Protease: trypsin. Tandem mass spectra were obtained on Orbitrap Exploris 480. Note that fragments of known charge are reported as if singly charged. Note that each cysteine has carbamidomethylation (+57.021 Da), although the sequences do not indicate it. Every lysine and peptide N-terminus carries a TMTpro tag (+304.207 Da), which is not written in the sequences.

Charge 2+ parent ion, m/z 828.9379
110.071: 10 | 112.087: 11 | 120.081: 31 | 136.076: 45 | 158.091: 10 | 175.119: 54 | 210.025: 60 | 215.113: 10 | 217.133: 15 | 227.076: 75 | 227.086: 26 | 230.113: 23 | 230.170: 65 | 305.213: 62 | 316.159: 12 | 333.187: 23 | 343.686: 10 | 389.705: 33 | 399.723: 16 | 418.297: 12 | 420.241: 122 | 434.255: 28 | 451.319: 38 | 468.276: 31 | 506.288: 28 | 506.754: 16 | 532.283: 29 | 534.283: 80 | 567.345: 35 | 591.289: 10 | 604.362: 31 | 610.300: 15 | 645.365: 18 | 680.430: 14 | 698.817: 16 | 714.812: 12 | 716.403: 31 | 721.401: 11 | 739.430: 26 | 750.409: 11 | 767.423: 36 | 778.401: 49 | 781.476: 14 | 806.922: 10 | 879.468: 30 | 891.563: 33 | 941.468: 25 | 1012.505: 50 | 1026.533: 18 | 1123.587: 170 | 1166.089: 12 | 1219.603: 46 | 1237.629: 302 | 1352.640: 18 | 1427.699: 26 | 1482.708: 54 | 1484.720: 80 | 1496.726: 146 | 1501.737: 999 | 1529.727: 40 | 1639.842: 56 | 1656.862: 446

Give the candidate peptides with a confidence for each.
DNPFYALAQTGR
Conf.: 99%

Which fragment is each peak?
112.087 imm(R-NH3), 120.081 imm(F), 136.076 imm(Y), 158.091 y1-NH3, 175.119 y1, 215.113 y2-NH3, 305.213 whole tag, 316.159 y3-NH3, 333.187 y3, 420.241 b1, 506.288 a2, 532.283 y5, 534.283 b2, 645.365 y6, 716.403 y7, 750.409 a4, 778.401 b4, 879.468 y8, 941.468 b5, 1012.505 b6, 1026.533 y9, 1123.587 y10, 1237.629 y11, 1656.862 parent

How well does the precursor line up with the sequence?
Since the calculated m/z is 828.9369, the error works out to +1.2 ppm.

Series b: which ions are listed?
b1, b2, b4, b5 and b6.

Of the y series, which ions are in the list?
y1, y3, y5, y6, y7, y8, y9, y10 and y11.

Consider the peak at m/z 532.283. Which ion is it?
The ion y5 accounts for m/z 532.283: the last 5 residues (AQTGR), charge 1+.